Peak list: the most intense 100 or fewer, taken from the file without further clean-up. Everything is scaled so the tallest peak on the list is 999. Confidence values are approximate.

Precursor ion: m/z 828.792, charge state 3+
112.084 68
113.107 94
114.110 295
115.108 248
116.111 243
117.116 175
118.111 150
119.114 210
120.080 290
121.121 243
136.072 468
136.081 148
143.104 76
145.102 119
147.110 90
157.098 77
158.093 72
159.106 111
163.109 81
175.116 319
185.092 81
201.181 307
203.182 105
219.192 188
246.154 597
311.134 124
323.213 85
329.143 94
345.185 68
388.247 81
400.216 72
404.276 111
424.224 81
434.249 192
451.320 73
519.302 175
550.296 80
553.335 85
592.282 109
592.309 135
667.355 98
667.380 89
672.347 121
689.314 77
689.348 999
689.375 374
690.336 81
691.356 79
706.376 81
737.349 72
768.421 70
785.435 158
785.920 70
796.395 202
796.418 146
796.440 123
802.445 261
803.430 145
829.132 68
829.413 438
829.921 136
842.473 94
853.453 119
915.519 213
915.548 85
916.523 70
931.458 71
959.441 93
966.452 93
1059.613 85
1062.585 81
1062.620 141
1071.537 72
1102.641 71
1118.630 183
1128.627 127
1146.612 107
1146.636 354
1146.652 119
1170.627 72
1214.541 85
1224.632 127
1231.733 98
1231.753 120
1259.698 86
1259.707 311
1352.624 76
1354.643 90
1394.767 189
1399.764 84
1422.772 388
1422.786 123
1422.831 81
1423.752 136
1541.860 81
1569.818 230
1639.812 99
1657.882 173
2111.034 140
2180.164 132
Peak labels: 175.116 y1 +R, 592.309 y6, 689.348 y7 +P, 345.185 y7^2, 802.445 y8 +L, 915.519 y9 +L, 1062.585 y10 +F, 404.276 b1 +[iTRAQ8plex]-V, 519.302 b2 +D, 1059.613 b7, 1146.636 b8 +S, 1259.707 b9 +I, 1422.786 b10 +Y, 1569.818 b11 +F, 785.435 b11^2, 158.093 y1-17, 1128.627 b8-18, 1146.612 b19-18^2, 1541.860 a11, 329.143 int(PSGS), 136.072 imm Y, 113.107 reporter ion, 114.110 reporter ion, 115.108 reporter ion, 116.111 reporter ion, 117.116 reporter ion, 118.111 reporter ion, 119.114 reporter ion, 121.121 reporter ion, 916.523 y9+i
Proposed peptide: [iTRAQ8plex]-VDRPVSTSIYFLLPSGSVSR
Confidence in the match: 0.99
PTMs: an iTRAQ 8-plex tag on the N-terminus; Formula: C105[13C]7H182N29[15N]O33; Precursor neutral mass: 2483.354 Da; Residues the ladder does not order: R3-T7, S15-S19

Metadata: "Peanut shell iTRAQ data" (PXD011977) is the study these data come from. The sample material stems from Arachis hypogaea. Sample conditions: run type: fraction series; material: shell; extract: high-pH reversed-phase peptide fraction; itraq channels: mixed treatment conditions. Proteins were subjected to digestion with trypsin. Instrument of acquisition: TripleTOF 5600.